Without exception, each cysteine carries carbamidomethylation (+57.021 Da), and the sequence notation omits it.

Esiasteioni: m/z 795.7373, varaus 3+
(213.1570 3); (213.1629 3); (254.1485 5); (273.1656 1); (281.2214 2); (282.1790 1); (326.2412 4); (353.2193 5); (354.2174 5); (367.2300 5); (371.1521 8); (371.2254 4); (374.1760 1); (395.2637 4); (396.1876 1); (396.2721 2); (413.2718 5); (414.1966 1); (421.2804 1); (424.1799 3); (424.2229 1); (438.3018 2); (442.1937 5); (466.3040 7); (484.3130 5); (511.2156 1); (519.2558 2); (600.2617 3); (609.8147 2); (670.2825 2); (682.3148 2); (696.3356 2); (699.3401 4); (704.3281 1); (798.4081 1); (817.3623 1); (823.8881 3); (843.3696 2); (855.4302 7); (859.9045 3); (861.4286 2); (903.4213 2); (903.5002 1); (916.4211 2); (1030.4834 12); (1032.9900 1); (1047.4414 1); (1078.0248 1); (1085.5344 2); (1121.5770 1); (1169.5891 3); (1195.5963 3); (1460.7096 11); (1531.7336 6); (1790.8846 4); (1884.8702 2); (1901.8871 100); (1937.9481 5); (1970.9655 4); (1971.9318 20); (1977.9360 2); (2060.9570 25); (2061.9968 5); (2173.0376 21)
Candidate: VIISAPSADAPMFVMGVNHETAK
Confidence: 0.99
Modified residues: none
Formula: C105H169N27O32S2
Theoretical neutral mass: 2384.1868 Da
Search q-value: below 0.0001
Neutral mass: 2384.190 Da
Stretches of unproven order: V1-I2, P6-A8, P11-F13, V14-M15, N18-H19, E20-K23
Peak annotations: 699.3401 -> y6+; 798.4081 -> y7+; 855.4302 -> y8+; 1085.5344 -> y10+; 1460.7096 -> y13+; 1531.7336 -> y14+; 823.8881 -> y15++; 1901.8871 -> y18+; 1030.4834 -> y20++; 2173.0376 -> y21+; 213.1570 -> b2+; 326.2412 -> b3+; 413.2718 -> b4+; 484.3130 -> b5+; 1937.9481 -> b19+; 682.3148 -> y6-NH3+; 1884.8702 -> y18-NH3+; 1078.0248 -> y21-H2O++; 395.2637 -> b4-H2O+; 466.3040 -> b5-H2O+; 371.1521 -> int. PSAD; 442.1937 -> int. PSADA

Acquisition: The material is from Flavobacterium johnsoniae. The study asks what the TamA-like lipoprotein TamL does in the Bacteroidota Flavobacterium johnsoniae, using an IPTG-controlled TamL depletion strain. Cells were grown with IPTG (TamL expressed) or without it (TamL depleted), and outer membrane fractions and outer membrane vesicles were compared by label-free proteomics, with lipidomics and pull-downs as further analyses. Recorded for this sample: medium: CYE medium. Protein cleavage by trypsin. Measurements were performed with timsTOF Pro as the instrument.